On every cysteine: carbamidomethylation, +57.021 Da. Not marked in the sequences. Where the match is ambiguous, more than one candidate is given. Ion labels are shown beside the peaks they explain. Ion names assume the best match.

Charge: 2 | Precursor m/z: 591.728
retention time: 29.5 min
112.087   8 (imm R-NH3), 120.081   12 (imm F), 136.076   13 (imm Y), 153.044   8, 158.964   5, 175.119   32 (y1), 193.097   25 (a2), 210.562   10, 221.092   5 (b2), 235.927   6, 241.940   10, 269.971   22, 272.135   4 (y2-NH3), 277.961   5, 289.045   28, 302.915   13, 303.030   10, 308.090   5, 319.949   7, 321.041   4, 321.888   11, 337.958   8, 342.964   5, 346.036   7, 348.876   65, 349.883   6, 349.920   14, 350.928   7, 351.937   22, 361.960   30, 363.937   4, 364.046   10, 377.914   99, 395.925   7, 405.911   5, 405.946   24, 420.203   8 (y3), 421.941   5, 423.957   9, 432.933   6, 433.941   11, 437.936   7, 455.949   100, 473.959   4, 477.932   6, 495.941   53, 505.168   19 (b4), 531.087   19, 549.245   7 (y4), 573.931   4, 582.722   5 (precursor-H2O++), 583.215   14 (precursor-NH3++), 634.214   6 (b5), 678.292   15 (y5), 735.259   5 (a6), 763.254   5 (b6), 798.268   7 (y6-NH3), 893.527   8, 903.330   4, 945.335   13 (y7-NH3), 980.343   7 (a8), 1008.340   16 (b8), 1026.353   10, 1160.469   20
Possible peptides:
1. GYFDEEMNR with a sodium ion in place of a proton (+21.982 Da) (unlocalised) 90%
Taxon: Mus musculus | Observed mass: 1181.441 Da

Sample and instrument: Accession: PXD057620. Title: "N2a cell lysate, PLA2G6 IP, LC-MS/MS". The sample material stems from Mus musculus. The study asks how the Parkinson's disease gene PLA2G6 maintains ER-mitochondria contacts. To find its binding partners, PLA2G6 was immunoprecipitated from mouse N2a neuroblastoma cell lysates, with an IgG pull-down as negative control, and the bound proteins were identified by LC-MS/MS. For digestion, trypsin was used. Tandem mass spectra were obtained on Q Exactive by means of HCD fragmentation.